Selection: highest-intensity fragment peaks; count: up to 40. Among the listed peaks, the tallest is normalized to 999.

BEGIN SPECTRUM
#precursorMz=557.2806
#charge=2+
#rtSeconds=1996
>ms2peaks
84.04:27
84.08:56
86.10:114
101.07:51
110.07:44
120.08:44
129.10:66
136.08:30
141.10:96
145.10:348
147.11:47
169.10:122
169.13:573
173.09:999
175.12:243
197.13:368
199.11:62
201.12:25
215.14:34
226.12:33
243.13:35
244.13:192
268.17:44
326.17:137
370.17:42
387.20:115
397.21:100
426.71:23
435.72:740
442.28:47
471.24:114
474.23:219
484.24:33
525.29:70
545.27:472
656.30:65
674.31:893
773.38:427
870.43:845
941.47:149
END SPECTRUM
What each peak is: 175.12 y1 +R; 387.20 y3 +PD; 474.23 y4 +S; 545.27 y5 +A; 674.31 y6 +E; 773.38 y7 +V; 870.43 y8 +P; 435.72 y8++; 941.47 y9 +A; 471.24 y9++; 173.09 b2 +TA; 244.13 b3 +A; 370.17 y3-NH3; 656.30 y6-H2O; 426.71 y8-H2O++; 226.12 b3-H2O; 145.10 a2; 141.10 internal AP-CO; 169.10 internal AP; 169.13 internal PV-CO; 197.13 internal PV; 268.17 internal APV; 326.17 internal PVE; 397.21 internal APVE; 484.24 internal PVEAS; 84.04 imm(E-H2O)
Likeliest peptide: TAAPVEASPDR
Match confidence: 99%
Mods: none | Elemental formula: C46H76N14O18 | Calculated mass: 1112.5462 Da | Share of listed intensity explained: 91% | Bonds covered: 8 of 10 | Source protein: Rab11 family-interacting protein 5 (Rab11fip5, Q8R361) | Residues: 523-533 | Stretches of unproven order: T1-A2, P9-D10

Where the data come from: The specimen is from Mus musculus. For digestion, trypsin was used. MS/MS acquired on Q Exactive Plus.